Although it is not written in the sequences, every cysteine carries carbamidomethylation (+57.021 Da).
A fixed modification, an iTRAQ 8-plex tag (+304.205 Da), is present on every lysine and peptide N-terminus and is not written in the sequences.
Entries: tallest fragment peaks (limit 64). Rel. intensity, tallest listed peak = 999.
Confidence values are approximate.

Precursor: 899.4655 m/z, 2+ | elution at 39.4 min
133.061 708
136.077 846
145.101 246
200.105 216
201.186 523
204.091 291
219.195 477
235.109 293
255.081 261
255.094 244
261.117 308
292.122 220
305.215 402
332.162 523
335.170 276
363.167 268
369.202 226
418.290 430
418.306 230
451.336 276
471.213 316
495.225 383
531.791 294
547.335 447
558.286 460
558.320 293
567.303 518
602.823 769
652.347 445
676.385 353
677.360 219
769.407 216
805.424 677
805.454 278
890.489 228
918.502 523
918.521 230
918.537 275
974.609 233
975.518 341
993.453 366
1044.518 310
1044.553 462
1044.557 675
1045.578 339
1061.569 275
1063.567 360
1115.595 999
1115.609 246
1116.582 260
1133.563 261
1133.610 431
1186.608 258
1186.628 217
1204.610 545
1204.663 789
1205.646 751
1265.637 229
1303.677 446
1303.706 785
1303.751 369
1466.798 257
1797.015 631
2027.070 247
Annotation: 133.061 (y1), 136.077 (imm Y), 200.105 (internal AGA), 261.117 (y3), 305.215 (whole tag), 332.162 (y4), 363.167 (internal YAGA), 418.290 (b1), 495.225 (y5), 547.335 (b2), 676.385 (b3), 805.424 (b4), 918.502 (b5), 975.518 (b6), 1044.553 (b7-H2O), 1115.595 (b8-H2O), 1133.610 (b8), 1186.628 (b9-H2O), 1303.706 (b10)
Interpretation: IEEELGSAAVYAGAN
Posterior probability: 99%
Calculated monoisotopic mass: 1796.9099 Da
Precursor error: +3.6 ppm
Backbone bonds with an ion: 11 of 14
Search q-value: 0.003
Observed mass: 1796.916 Da
Peptide ends: one end was not made by the enzyme
Order not shown by the fragments: S7-A8, A9-V10, G13-A14

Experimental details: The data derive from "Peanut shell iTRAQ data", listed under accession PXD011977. This sample is of Arachis hypogaea origin. Sample conditions: run type: fraction series; material: shell; extract: high-pH reversed-phase peptide fraction; itraq channels: mixed treatment conditions. Proteins were subjected to digestion with trypsin. The data come from TripleTOF 5600.